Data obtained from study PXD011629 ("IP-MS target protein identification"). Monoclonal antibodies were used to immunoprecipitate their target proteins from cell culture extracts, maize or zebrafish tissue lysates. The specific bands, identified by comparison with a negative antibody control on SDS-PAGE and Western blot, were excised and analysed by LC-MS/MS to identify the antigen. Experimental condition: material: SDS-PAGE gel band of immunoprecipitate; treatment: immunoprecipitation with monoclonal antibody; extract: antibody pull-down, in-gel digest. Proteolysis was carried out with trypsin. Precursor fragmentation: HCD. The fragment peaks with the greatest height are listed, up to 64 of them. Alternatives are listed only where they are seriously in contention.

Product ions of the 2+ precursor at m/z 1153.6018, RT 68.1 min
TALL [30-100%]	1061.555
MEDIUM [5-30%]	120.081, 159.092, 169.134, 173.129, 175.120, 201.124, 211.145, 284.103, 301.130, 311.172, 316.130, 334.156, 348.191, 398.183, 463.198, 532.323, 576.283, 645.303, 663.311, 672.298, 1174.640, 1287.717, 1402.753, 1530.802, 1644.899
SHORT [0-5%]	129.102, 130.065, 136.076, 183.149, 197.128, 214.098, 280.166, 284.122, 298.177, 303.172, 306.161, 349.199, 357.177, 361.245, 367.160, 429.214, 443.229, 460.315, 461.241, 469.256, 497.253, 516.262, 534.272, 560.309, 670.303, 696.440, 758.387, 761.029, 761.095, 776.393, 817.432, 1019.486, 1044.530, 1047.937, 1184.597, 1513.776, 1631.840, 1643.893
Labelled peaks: 175.120 -> y(1) +R, 532.323 -> y(4) +PIF, 817.432 -> y(7) +GNN, 1061.555 -> y(9) +PF, 1174.640 -> y(10) +I, 1287.717 -> y(11) +I, 1402.753 -> y(12) +D, 1530.802 -> y(13) +Q, 1643.893 -> y(14) +L, 201.124 -> b(2) +SI, 348.191 -> b(3) +F, 534.272 -> b(4) +W, 663.311 -> b(5) +E, 776.393 -> b(6) +L, 1019.486 -> b(8) +QD, 1044.530 -> y(9)-NH3, 1513.776 -> y(13)-NH3, 516.262 -> b(4)-H2O, 645.303 -> b(5)-H2O, 758.387 -> b(6)-H2O, 173.129 -> a(2), 183.149 -> int(IP-CO), 211.145 -> int(IP), 306.161 -> int(FW-CO), 316.130 -> int(WE), 334.156 -> int(FW), 357.177 -> int(LQD), 429.214 -> int(WEL), 463.198 -> int(FWE), 576.283 -> int(IFWE), 120.081 -> imm(F), 159.092 -> imm(W)
Suggested sequence: SIFWELQDIIPFGNNPIFR [0.90]; SIFWELQDIIPFGNNPLFR [0.05]
I/L variants: identical fragment masses.
Mods: none | Calculated mass: 2305.1895 Da | Bonds covered: 12 of 18 | Measured neutral mass: 2305.189 Da